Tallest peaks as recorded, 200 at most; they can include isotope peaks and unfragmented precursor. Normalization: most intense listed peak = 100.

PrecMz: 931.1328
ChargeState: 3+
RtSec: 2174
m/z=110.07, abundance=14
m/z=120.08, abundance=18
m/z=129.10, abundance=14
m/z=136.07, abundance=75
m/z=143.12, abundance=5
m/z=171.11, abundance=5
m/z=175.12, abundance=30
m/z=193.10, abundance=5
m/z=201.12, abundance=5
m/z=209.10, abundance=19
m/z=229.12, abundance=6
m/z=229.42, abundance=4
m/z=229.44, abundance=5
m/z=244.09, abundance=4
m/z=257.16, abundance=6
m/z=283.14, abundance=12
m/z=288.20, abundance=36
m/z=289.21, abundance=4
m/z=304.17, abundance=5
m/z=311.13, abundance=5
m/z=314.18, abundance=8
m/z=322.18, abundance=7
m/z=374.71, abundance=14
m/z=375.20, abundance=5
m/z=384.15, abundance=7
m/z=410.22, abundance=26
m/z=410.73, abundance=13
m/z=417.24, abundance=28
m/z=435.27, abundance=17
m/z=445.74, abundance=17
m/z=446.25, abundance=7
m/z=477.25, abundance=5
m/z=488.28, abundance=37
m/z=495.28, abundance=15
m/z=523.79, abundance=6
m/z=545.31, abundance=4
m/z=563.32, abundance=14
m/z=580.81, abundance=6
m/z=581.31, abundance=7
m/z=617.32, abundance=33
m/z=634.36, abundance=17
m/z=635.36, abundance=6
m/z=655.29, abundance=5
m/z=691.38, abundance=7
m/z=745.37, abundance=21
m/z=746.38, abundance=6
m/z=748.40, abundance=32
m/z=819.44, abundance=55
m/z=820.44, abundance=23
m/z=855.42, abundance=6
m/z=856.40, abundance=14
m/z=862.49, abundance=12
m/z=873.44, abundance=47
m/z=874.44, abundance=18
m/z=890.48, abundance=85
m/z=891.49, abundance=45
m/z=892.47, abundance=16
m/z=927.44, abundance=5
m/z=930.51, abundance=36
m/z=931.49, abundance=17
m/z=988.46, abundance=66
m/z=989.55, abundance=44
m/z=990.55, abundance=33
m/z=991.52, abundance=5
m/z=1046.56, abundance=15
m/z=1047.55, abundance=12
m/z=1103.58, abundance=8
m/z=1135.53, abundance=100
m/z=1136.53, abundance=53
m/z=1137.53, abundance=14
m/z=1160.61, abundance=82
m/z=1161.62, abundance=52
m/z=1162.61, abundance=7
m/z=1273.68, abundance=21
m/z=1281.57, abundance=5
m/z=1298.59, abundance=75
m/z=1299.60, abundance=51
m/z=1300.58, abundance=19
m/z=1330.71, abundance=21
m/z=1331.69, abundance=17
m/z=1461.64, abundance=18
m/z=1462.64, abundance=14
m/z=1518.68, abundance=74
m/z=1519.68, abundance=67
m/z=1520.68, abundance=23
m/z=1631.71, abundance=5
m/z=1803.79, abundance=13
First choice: HALIGAAGGAAVGGGIGYYFDQQEAELR
P(correct): 0.99
Not ruled out: none close
Formula: C124H187N35O39
Mass error: +1.4 ppm
Explained intensity: 86%
Cleavages seen: 25 of 27
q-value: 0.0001
Residues the ladder does not order: H1-A2, G5-A6
Peak assignments: 1135.53 -> y(9), 890.48 -> b(11), 1160.61 -> b(15), 1298.59 -> y(10), 136.07 -> imm. Y, 1518.68 -> y(12), 1519.68 -> y(12) iso1, 988.46 -> y(8), 819.44 -> b(10), 1136.53 -> y(9) iso1, 1161.62 -> b(15) iso1, 1299.60 -> y(10) iso1, 873.44 -> y(7), 891.49 -> b(11) iso1, 989.55 -> b(12), 488.28 -> y(4), 288.20 -> y(2), 617.32 -> y(5), 990.55 -> b(12) iso1, 748.40 -> b(9), 175.12 -> y(1), 417.24 -> y(3), 410.22 -> b(10)++, 1520.68 -> y(12) iso2, 820.44 -> b(10) iso1, 745.37 -> y(6), 1330.71 -> b(17), 209.10 -> b(2), 874.44 -> y(7) iso1, 120.08 -> imm. F, 1461.64 -> y(11), 634.36 -> b(7), 435.27 -> b(4), 445.74 -> b(11)++, 1046.56 -> b(13), 495.28 -> b(12)++, 563.32 -> b(6), 110.07 -> imm. H, 1462.64 -> y(11) iso1, 1137.53 -> y(9) iso2, 856.40 -> y(7)-NH3, 374.71 -> b(9)++, 410.73 -> b(10)++ iso1, 862.49 -> a(11), 1103.58 -> b(14), 322.18 -> b(3), 384.15 -> GYY internal, 581.31 -> b(15)++ iso1, 446.25 -> b(11)++ iso1, 691.38 -> b(8), 580.81 -> b(15)++, 855.42 -> y(7)-H2O, 523.79 -> b(13)++, 304.17 -> b(3)-H2O, 1281.57 -> y(10)-NH3, 143.12 -> IG-CO internal, 171.11 -> IG internal, 289.21 -> y(2) iso1, 244.09 -> DQ internal

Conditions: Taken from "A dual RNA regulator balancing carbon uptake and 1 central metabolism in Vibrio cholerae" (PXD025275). The origin of the sample is Vibrio cholerae O1 biovar El Tor str. N16961. Proteolysis was carried out with trypsin. Fragmentation was carried out by HCD, with Q Exactive Plus as the instrument.